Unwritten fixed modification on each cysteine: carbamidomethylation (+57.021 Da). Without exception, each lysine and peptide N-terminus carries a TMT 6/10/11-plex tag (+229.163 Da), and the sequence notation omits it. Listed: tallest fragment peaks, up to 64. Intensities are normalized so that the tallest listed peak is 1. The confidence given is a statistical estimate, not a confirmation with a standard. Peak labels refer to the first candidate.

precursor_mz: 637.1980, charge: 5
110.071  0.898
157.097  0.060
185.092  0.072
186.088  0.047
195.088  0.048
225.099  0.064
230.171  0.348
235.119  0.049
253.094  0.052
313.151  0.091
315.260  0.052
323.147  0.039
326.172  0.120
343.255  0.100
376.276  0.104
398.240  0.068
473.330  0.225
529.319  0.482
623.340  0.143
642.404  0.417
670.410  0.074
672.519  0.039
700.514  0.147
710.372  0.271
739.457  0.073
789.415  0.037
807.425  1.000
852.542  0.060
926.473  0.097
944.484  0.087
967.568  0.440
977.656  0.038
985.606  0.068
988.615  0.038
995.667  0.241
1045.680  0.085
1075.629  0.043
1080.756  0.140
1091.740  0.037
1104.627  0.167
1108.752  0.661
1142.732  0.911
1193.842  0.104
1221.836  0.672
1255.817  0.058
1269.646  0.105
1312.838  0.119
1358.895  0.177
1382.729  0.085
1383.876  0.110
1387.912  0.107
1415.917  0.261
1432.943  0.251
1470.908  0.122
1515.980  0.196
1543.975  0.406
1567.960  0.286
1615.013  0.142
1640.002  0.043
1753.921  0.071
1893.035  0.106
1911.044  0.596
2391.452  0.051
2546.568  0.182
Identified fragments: 1142.732 y6, 110.071 imm. H, 1221.836 b7, 1108.752 b6, 1543.975 b10, 230.171 tag ion, 1567.960 y11, 1415.917 b9, 995.667 b5, 473.330 y2, 1515.980 a10, 1358.895 b8, 700.514 b2, 1615.013 b11, 1080.756 a6, 1470.908 y10, 1312.838 y8, 1383.876 y9, 1193.842 a7, 376.276 y1, 343.255 b1, 313.151 internal PSQ, 1045.680 y5, 670.410 internal PSQK, 185.092 internal PS, 157.097 internal PS-28, 1255.817 y7, 315.260 a1, 195.088 internal HG, 186.088 internal GQ, 323.147 internal HGQ, 672.519 a2, 977.656 b5-18
Peptide call: LKPPTLIHGQAPSAGLPSQKPK [near certain]
Modified residues: only the fixed ones
Elemental formula: C135[13C]16H253N33[15N]4O36
Error: +0.4 ppm
Bond coverage: 17 of 21
Protein: Ran-binding protein 3 (RANBP3, Q9H6Z4)
Location: 144-165

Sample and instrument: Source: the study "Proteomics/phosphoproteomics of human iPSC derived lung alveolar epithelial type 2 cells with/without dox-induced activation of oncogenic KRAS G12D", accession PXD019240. The sample originates from Homo sapiens. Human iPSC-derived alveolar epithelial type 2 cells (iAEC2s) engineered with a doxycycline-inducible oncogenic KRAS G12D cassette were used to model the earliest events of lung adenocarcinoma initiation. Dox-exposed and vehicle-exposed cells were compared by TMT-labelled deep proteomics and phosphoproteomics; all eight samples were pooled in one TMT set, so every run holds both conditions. Conditions of this sample: strain: iPSC line with NKX2-1 GFP and SFTPC tdTomato reporters; material: iPSC-derived alveolar epithelial type 2 cells; genotype: doxycycline-inducible KRAS G12D in AAVS1; extract: whole proteome; tmt mix: doxycycline vs vehicle. Digestion: trypsin. The measurements were made on Q Exactive HF-X. These are deconvoluted peaks, so an ion of higher charge, the precursor included, can appear at its 1+ m/z.